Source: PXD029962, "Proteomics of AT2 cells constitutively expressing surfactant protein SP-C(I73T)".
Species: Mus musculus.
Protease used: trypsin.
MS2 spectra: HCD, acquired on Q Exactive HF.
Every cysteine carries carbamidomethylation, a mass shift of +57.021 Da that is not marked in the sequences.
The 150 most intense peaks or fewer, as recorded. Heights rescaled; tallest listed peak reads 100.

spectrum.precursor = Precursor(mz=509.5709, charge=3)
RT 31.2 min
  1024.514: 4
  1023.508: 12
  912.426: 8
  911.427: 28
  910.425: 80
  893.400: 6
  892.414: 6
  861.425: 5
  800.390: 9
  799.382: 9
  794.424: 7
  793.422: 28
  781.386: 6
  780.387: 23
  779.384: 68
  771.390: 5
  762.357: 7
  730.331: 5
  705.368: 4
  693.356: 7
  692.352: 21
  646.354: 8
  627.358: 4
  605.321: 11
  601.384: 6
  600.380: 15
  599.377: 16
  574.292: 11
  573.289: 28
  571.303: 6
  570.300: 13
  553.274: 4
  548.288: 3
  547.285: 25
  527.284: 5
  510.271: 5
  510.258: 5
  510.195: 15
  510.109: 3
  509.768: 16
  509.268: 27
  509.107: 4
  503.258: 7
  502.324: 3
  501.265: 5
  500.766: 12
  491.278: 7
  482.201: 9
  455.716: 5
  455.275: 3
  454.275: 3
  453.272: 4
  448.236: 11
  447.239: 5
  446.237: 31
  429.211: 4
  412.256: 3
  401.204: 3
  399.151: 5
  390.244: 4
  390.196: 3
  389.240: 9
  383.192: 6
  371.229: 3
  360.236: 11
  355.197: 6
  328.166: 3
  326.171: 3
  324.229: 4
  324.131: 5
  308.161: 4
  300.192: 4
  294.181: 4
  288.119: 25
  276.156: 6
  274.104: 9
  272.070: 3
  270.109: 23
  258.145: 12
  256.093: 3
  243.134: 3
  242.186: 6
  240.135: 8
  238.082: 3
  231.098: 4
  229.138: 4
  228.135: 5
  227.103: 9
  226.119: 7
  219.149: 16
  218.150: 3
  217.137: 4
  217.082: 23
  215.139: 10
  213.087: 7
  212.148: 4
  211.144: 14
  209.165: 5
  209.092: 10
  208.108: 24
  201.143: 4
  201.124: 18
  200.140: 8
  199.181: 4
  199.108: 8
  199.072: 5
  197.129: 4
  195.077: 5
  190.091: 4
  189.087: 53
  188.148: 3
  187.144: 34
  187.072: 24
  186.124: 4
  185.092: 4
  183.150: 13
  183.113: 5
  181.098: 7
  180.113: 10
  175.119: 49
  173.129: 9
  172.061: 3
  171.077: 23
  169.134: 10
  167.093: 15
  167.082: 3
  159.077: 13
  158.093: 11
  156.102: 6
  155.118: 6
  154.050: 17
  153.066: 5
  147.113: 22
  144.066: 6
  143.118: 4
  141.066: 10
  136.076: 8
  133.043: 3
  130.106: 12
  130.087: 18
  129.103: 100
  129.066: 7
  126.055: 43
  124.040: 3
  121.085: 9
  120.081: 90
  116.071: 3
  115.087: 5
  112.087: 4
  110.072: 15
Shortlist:
#1 SEGETIMSSNMGKR 99%
Modifications: none
Chemical formula: C59H103N19O24S2
Theoretical neutral mass: 1525.6865 Da
Error: +2.9 ppm
Backbone bonds with an ion: 10 of 13
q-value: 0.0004
Protein: Coatomer subunit delta (Arcn1, Q5XJY5)
Species: Mus musculus
Precursor neutral mass: 1525.691 Da
Fragment ions: [(112.087, "imm R-NH3"), (158.093, "y1-NH3"), (175.119, "y1"), (189.087, "a2"), (190.091, "a2 isotope"), (199.072, "b2-H2O"), (217.082, "b2"), (256.093, "b3-H2O"), (270.109, "int GET-H2O"), (274.104, "b3"), (288.119, "int GET"), (360.236, "y3"), (390.196, "y7^2"), (401.204, "int GETI"), (455.716, "y8^2"), (491.278, "y4"), (503.258, "y9-H2O^2"), (605.321, "y5"), (692.352, "y6"), (693.356, "y6 isotope"), (762.357, "y7-NH3"), (779.384, "y7"), (780.387, "y7 isotope"), (781.386, "y7 2nd isotope"), (892.414, "y8-H2O"), (893.400, "y8-NH3"), (910.425, "y8"), (911.427, "y8 isotope"), (912.426, "y8 2nd isotope"), (1023.508, "y9"), (1024.514, "y9 isotope")]